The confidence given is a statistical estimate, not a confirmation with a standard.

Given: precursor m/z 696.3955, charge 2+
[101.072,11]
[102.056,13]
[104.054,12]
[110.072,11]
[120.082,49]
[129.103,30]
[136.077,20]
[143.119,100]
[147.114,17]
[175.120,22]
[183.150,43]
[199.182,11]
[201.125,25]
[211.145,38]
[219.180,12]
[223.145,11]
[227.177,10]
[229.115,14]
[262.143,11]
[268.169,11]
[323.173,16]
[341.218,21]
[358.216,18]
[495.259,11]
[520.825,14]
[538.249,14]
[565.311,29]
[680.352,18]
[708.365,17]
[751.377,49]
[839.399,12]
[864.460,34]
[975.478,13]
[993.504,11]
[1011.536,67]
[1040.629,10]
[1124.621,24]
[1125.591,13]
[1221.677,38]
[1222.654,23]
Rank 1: [Carbamidomethyl]-LPIFIADAFTAR (0.85) / something else (0.15)
PTMs: carbamidomethylation on the N-terminus | Formula: C66H102N16O17 | Precursor error: +11.2 ppm | Bond coverage: 8 of 11 | Stretches of unproven order: A8-A11
Peak assignments:
120.082: F immonium
143.119: a1
175.120: y1
183.150: int PI-CO
211.145: int PI
268.169: b2
358.216: int PIF
565.311: y5
680.352: y6
751.377: y7
864.460: y8
993.504: y9-H2O
1011.536: y9
1124.621: y10
1221.677: y11

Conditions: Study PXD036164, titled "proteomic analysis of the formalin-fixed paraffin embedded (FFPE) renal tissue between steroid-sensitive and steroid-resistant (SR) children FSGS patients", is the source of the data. Organism(s): Homo sapiens. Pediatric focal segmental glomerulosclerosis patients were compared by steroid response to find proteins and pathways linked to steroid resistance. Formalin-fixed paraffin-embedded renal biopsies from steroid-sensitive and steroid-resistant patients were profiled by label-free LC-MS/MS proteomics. Experimental condition: material: kidney biopsy, formalin-fixed paraffin-embedded; clinical group: focal segmental glomerulosclerosis (children). The enzyme used for digestion was trypsin. Tandem mass spectra were obtained on Q Exactive HF by means of HCD fragmentation.